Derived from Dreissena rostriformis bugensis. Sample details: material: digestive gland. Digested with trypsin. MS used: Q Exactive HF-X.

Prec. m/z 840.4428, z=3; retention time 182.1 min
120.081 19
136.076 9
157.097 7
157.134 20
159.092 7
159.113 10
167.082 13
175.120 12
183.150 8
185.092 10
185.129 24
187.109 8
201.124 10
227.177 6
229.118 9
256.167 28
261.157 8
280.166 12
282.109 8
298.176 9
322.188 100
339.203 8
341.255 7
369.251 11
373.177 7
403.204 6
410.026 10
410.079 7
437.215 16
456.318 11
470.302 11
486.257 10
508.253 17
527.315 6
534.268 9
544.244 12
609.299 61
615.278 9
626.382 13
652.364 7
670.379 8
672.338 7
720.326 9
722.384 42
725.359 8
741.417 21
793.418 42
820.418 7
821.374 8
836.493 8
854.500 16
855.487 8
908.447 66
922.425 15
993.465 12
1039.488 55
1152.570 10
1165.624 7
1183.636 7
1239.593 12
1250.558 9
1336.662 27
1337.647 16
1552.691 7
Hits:
- ALALTGVDILTDPSLMDAITADFR | 99%
PTMs: none
Molecular formula: C111H183N27O37S
Theoretical neutral mass: 2518.2989 Da
Mass error: +3.0 ppm
Backbone bonds with an ion: 20 of 23
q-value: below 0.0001
From protein: Peptidase M20 dimerisation domain-containing protein (DPMN_120843, A0A9D4JNX8)
Order not shown by the fragments: A1-L2, L10-D12
Fragment matches: 322.188: y2, 908.447: y8, 609.299: y5, 1039.488: y9, 722.384: y6, 793.418: y7, 256.167: b3, 1336.662: y12, 185.129: b2, 741.417: b8, 157.134: a2, 120.081: Imm-F, 508.253: y4, 854.500: b9, 437.215: y3, 626.382: b7, 167.082: internal-PS-H2O, 544.244: internal-PSLMD, 175.120: y1, 280.166: internal-PSL-H2O, 1239.593: y11, 369.251: b4, 470.302: b5, 185.092: internal-PS, 1152.570: y10, 201.124: internal-SL, 298.176: internal-PSL, 615.278: internal-PSLMDA, 229.118: internal-DI, 836.493: b9-H2O, 341.255: a4, 157.097: internal-GV, 227.177: internal-IL, 527.315: b6